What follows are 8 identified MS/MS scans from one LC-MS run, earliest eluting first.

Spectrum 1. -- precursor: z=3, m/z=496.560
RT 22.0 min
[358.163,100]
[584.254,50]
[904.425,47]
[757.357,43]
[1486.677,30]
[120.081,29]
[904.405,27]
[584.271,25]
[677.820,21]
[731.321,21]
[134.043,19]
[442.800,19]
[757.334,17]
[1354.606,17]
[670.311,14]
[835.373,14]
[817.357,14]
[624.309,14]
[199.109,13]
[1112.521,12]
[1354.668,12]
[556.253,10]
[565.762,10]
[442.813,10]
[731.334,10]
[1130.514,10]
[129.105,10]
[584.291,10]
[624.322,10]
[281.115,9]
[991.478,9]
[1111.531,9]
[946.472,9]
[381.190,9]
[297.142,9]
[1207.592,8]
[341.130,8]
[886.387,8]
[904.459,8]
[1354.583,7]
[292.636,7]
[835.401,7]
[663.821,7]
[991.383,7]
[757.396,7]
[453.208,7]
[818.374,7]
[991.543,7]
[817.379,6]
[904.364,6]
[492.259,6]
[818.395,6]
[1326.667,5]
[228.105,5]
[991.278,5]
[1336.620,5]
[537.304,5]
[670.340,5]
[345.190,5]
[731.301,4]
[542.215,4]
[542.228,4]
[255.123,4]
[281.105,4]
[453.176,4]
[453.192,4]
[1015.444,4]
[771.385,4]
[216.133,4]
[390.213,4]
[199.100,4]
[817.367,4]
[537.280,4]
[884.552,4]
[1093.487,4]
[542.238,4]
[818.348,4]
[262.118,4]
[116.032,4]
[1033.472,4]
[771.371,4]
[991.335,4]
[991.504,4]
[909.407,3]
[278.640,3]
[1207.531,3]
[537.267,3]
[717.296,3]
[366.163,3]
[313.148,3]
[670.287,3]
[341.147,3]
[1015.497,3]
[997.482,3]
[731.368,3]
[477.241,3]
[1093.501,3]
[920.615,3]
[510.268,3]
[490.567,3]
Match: DLEPENMESVPLD [90%]
Intensity explained: 28%
Order not fixed by the main ion series: D1-E3, N6-L12
Annotation: 134.04: y1, 904.41: y8, 1033.47: y9, 1130.51: y10, 358.16: b3, 584.25: b5, 1354.61: b12, 116.03: y1-H2O, 886.39: y8-H2O, 1015.44: y9-H2O, 1112.52: y10-H2O, 1336.62: b12-H2O, 556.25: a5, 490.57: precursor-H2O(3+), 341.15: int. PEN

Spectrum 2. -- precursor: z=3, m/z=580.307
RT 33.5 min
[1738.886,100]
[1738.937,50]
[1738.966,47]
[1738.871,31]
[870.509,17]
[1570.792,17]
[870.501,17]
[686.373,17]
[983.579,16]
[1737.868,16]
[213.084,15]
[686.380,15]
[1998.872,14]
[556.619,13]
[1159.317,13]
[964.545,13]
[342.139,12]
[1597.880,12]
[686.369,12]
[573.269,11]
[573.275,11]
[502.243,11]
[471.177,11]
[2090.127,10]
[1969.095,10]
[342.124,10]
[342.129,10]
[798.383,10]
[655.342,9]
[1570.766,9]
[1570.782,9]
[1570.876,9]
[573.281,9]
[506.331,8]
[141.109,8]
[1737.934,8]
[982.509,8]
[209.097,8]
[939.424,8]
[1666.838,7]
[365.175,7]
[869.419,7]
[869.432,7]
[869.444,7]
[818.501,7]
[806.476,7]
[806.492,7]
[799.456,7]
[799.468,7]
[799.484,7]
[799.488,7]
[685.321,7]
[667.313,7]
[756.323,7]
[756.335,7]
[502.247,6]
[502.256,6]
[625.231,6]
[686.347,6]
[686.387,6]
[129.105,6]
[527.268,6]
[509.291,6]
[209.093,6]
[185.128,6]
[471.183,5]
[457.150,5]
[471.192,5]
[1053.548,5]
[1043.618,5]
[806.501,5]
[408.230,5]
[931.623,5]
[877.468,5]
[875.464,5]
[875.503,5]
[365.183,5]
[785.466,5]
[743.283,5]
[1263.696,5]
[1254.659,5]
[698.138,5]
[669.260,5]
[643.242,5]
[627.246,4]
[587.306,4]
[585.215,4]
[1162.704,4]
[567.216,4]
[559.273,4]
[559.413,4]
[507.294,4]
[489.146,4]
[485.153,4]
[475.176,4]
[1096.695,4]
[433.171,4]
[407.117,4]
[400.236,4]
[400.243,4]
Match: APDEETLIALLAHAKM[Oxidation] [90%]
Intensity explained: 28%
Order not fixed by the main ion series: D3-T6, A14-M16
Annotation: 365.18: y3, 502.24: y4, 573.28: y5, 686.37: y6, 799.46: y7, 400.24: y7(2+), 870.50: y8, 983.58: y9, 1096.70: y10, 1570.79: y14, 556.62: y15(3+), 643.24: b6, 756.34: b7, 869.42: b8, 1053.55: b10, 509.29: y5-CH4SO, 806.49: y8-CH4SO, 655.34: y12-NH3(2+), 625.23: b6-H2O, 1738.89: precursor

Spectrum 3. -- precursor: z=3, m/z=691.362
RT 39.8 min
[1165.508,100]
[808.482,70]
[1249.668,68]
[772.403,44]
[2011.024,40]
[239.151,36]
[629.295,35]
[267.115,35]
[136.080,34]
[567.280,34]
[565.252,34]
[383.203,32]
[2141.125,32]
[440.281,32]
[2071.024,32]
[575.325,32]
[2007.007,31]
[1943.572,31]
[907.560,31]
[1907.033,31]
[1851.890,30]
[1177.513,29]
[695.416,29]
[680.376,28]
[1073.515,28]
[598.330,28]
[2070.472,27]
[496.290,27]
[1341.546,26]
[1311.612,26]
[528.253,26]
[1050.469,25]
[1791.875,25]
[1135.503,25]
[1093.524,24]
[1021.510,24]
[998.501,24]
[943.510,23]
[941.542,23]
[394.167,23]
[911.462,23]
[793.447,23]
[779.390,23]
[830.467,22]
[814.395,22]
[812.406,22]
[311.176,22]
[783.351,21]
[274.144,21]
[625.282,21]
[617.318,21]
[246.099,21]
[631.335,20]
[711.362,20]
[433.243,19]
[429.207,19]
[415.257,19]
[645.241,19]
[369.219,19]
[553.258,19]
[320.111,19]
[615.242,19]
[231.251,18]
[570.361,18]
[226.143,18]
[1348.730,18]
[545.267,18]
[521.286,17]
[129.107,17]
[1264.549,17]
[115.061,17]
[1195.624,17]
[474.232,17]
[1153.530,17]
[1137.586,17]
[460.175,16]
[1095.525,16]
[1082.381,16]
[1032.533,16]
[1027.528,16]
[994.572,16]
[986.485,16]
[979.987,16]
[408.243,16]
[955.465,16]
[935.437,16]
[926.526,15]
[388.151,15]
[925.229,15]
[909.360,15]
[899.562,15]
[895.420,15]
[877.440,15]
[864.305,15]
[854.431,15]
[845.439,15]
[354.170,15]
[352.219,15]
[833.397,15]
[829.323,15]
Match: LPKEINLVDDYFELVQH [99%]
Intensity explained: 20%
Order not fixed by the main ion series: P2-N6, F12-E13, V15-H17
Annotation: 383.20: y3, 496.29: y4, 772.40: y6, 935.44: y7, 1050.47: y8, 1165.51: y9, 1264.55: y10, 979.99: y16(2+), 695.42: b6, 808.48: b7, 907.56: b8, 1137.59: b10, 845.44: b14(2+), 267.12: y2-NH3

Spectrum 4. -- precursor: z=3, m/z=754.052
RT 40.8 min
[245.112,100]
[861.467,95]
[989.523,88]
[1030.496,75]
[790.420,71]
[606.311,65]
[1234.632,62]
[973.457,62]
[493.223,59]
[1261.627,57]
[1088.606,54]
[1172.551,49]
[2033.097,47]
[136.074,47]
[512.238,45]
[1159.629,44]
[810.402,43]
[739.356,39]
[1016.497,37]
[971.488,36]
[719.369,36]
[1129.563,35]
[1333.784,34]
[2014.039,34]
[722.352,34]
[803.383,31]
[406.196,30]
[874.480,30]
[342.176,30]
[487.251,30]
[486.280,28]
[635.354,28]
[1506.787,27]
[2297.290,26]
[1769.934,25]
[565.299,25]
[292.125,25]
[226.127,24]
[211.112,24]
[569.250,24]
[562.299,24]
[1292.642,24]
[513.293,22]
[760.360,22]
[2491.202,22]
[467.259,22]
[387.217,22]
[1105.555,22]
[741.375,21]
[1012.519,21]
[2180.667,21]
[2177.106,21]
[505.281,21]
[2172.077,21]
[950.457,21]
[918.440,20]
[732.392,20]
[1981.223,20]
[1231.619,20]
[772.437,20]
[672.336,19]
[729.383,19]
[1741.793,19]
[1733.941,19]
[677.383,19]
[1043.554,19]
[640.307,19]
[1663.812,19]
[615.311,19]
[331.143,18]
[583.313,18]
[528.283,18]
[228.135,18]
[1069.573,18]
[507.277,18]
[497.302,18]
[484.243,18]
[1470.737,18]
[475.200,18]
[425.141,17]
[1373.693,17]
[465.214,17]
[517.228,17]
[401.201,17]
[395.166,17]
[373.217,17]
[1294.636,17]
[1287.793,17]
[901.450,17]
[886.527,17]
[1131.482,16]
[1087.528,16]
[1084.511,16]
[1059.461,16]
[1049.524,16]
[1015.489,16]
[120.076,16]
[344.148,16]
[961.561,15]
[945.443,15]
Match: INPDEAVAYGAAVQAAILSGDKS [99%]
Intensity explained: 45%
Order not fixed by the main ion series: I1-N2, P3-E5, G20-S23
Annotation: 406.20: y4, 493.22: y5, 606.31: y6, 719.37: y7, 790.42: y8, 861.47: y9, 989.52: y10, 1088.61: y11, 1159.63: y12, 2033.10: y21, 228.14: b2, 569.25: b5, 640.31: b6, 739.36: b7, 810.40: b8, 973.46: b9, 1030.50: b10, 1172.55: b12, 1470.74: b15, 475.20: y5-H2O, 772.44: y8-H2O, 387.22: y8-NH3(2+), 971.49: y10-H2O, 486.28: y10-H2O(2+), 635.35: y14-H2O(2+), 211.11: b2-NH3, 722.35: b7-NH3, 1084.51: b11-NH3, 1069.57: b22-NH3(2+), 292.13: int. AYG, 512.24: int. PDEAV, 136.07: imm(Y)

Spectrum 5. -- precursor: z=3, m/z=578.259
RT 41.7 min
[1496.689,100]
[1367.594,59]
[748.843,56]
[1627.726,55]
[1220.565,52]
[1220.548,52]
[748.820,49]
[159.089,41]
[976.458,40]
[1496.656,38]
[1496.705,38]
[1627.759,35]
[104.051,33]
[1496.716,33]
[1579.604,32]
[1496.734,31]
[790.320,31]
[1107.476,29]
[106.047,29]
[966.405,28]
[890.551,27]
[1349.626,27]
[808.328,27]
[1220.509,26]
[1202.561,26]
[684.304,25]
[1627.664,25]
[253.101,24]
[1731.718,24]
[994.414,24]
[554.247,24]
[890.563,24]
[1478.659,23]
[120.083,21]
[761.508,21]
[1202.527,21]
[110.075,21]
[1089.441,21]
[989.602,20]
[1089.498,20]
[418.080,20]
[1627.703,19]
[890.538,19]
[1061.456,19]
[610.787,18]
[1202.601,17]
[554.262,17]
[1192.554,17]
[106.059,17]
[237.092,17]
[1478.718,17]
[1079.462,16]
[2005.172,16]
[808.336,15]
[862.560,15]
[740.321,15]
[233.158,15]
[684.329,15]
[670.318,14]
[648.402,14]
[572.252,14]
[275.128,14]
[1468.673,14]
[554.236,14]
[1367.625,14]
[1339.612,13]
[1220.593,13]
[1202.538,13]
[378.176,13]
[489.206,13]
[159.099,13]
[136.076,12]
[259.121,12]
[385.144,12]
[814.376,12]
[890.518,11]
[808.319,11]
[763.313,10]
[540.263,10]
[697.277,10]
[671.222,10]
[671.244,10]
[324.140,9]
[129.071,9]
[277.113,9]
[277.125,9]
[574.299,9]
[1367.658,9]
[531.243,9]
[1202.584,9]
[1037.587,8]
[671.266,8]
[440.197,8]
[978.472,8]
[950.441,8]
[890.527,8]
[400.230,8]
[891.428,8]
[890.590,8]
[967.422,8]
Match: ESWMHHWLLFEMS [99%]
Intensity explained: 37%
Order not fixed by the main ion series: E1-H5
Annotation: 106.05: y1, 237.09: y2, 671.27: b5, 808.32: b6, 994.41: b7, 1107.48: b8, 554.25: b8(2+), 1220.57: b9, 610.79: b9(2+), 1367.63: b10, 684.33: b10(2+), 1496.69: b11, 748.84: b11(2+), 1627.73: b12, 814.38: b12(2+), 385.14: b3-H2O, 790.32: b6-H2O, 1089.50: b8-H2O, 1202.56: b9-H2O, 1349.63: b10-H2O, 1478.66: b11-H2O, 966.41: a7, 1468.67: a11, 572.25: precursor-H2O(3+), 574.30: int. HHWL, 104.05: imm(M), 120.08: imm(F), 159.09: imm(W), 967.42: a7 13C

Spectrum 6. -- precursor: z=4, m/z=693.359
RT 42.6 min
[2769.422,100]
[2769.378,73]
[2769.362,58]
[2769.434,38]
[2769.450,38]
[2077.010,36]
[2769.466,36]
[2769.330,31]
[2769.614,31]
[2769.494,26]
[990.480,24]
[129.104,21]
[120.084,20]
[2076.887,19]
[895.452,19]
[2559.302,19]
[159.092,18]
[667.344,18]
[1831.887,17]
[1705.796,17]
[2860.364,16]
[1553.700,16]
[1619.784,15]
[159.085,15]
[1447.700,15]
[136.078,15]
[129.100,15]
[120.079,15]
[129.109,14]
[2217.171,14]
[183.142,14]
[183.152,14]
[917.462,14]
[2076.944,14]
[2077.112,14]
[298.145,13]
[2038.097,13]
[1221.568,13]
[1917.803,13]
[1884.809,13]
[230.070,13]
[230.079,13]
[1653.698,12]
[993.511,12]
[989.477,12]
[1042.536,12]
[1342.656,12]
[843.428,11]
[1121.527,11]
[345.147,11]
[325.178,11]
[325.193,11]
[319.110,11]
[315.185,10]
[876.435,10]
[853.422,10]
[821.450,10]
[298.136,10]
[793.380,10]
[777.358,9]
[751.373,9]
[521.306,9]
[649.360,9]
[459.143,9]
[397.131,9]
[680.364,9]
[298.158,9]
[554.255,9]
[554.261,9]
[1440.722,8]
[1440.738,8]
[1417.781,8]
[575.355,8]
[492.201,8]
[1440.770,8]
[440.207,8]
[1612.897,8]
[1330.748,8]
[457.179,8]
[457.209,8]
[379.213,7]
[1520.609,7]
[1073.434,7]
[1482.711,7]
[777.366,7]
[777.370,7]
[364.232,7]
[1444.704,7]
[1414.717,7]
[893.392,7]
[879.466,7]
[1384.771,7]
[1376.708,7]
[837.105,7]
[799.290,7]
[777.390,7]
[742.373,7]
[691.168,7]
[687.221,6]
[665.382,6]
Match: PLNDNIATLLHQSSDKFVSELWKD [90%]
Intensity explained: 15%
Order not fixed by the main ion series: P1-N3, A7-L10, H11-Q12, S14-D15, K16-F17, S19-W22, K23-D24
Annotation: 777.37: y6, 876.44: y7, 1440.72: y12, 1705.80: y14, 853.42: y14(2+), 2217.17: y19, 325.19: b3, 440.21: b4, 554.26: b5, 667.34: b6, 1330.75: b12, 1417.78: b13, 1619.78: b15, 837.11: b22(3+), 649.36: b6-H2O, 821.45: b8-H2O, 183.15: a2, 120.08: imm(F), 159.09: imm(W)

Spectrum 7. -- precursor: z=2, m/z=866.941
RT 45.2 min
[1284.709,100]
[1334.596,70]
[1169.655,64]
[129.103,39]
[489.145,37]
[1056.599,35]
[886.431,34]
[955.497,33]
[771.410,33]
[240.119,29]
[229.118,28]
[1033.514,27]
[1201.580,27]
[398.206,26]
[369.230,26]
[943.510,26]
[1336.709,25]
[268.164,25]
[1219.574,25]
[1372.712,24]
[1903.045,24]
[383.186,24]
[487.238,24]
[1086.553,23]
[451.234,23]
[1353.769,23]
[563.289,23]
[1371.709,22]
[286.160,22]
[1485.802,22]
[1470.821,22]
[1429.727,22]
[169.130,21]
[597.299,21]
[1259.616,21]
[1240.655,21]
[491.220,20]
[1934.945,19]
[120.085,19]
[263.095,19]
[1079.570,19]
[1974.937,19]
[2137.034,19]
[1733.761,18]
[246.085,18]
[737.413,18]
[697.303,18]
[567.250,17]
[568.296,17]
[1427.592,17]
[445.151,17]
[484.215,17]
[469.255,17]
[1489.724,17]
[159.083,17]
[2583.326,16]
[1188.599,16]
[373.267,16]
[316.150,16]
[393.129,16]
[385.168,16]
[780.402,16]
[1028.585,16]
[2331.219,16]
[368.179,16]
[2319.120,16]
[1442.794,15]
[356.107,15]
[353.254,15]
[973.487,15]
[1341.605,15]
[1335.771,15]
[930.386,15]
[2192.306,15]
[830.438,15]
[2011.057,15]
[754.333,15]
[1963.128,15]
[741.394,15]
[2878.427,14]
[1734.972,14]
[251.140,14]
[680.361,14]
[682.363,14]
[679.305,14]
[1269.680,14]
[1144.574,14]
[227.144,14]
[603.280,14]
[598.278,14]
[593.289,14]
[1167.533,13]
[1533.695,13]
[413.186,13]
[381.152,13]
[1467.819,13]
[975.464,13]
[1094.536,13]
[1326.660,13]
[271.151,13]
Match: LATIDWSRILDSVED [99%]
Intensity explained: 28%
Order not fixed by the main ion series: L1-I4, S7-R8, E14-D15
Annotation: 263.10: y2, 1033.51: y9, 1219.57: y10, 1334.60: y11, 943.51: b8, 1056.60: b9, 1169.66: b10, 1284.71: b11, 1371.71: b12, 1470.82: b13, 1201.58: y10-H2O, 1429.73: y12-H2O, 268.16: b3-H2O, 682.36: b6-H2O, 1353.77: b12-H2O, 1028.59: a9, 1442.79: a13, 316.15: int. LDS, 1372.71: b12 13C

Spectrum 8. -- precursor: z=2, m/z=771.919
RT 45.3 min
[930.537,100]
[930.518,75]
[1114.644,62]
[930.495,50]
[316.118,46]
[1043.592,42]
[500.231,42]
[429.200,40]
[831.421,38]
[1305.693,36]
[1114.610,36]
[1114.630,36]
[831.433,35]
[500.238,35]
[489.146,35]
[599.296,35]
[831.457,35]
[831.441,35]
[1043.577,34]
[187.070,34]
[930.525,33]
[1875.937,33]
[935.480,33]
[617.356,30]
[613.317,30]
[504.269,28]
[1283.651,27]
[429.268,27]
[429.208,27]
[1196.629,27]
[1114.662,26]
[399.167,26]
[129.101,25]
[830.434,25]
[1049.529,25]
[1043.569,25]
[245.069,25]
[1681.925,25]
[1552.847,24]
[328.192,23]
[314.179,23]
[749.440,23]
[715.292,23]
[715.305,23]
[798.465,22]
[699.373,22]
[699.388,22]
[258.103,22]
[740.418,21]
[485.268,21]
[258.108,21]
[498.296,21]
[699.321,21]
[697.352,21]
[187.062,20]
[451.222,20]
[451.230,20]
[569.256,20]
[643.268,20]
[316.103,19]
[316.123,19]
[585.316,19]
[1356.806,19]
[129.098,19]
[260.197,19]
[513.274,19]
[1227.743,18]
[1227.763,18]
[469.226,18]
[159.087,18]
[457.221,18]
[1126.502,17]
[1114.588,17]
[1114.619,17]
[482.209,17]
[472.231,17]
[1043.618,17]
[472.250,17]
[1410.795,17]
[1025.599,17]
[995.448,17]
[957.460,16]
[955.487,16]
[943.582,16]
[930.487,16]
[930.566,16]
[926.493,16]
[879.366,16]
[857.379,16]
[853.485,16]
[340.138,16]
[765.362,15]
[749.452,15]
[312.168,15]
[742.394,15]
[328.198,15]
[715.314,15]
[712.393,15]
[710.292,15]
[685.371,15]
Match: ADELALVDVLEDKL [90%]; alternatively ADELALVDVIEDKL [10%]
Intensity explained: 26%
Order not fixed by the main ion series: A1-D2, D8-V9, E11-D12, K13-L14
Annotation (first sequence): 260.20: y2, 504.27: y4, 617.36: y5, 831.44: y7, 930.52: y8, 1043.59: y9, 1114.63: y10, 1227.74: y11, 1356.81: y12, 187.07: b2, 316.12: b3, 429.20: b4, 500.24: b5, 613.32: b6, 712.39: b7, 926.49: b9, 1283.65: b12, 699.39: y6-NH3, 1025.60: y9-H2O, 482.21: b5-H2O, 697.35: b13-H2O(2+), 472.25: a5, 328.19: int. LVD

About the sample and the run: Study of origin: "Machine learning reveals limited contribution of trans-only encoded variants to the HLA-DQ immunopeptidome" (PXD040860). Species sampled: Homo sapiens. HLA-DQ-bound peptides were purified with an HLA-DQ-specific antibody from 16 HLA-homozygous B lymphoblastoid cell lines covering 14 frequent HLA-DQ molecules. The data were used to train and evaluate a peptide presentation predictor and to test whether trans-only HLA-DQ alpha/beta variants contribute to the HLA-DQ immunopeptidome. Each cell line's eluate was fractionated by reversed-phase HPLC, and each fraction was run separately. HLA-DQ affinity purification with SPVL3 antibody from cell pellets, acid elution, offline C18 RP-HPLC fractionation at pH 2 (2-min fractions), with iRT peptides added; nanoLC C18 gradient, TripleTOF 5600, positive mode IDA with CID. Note that the peptides were measured with no protease digestion. Note that the instrument was TripleTOF 5600.